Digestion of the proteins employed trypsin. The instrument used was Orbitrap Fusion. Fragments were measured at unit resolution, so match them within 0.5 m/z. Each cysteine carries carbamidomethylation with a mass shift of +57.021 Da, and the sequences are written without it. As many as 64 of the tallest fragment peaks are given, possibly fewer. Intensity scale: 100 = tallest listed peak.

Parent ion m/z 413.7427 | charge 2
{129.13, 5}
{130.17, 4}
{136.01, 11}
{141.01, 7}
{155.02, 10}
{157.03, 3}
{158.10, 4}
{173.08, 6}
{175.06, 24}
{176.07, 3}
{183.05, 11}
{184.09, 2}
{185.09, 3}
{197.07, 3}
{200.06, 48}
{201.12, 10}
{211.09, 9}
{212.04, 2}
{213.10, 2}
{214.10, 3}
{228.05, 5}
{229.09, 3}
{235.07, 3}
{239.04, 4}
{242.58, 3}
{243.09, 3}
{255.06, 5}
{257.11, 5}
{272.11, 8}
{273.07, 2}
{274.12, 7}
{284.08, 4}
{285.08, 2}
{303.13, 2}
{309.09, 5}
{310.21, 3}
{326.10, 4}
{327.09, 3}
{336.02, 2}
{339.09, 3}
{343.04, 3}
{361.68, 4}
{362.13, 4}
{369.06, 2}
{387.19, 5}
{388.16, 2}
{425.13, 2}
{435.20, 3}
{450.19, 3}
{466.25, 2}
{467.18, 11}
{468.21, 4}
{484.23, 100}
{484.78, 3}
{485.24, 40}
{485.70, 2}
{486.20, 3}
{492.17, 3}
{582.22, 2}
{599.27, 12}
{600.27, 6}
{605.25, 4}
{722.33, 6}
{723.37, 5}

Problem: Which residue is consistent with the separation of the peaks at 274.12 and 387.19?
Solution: The spacing of 113.07 matches leucine or isoleucine (L/I), whose residue mass is 113.08.

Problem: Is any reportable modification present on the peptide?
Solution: None to report.

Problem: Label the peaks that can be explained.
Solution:
175.06	y(1) +R
274.12	y(2) +V
387.19	y(3) +L
484.23	y(4) +P
599.27	y(5) +D
228.05	b(2) +NI
343.04	b(3) +D
157.03	y(1)-H2O
257.11	y(2)-NH3
467.18	y(4)-NH3
582.22	y(5)-NH3
211.09	b(2)-NH3
326.10	b(3)-NH3
200.06	a(2)
468.21	y(4)-NH3 M+1
600.27	y(5) M+1

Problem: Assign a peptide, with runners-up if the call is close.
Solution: {"NIDPLVR": "99%"}

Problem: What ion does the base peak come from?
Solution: The ion at m/z 484.23 is y(4), corresponding to the last 4 residues (PLVR), charge 1+.

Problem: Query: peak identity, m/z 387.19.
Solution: m/z 387.19 is assigned as y(3), that is, the last 3 residues (LVR), charge 1+.

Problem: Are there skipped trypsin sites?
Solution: Count: 0.

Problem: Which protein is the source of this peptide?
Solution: Sulfite reductase [ferredoxin] (Tery_3544, Q10YP3), residues 442 to 448.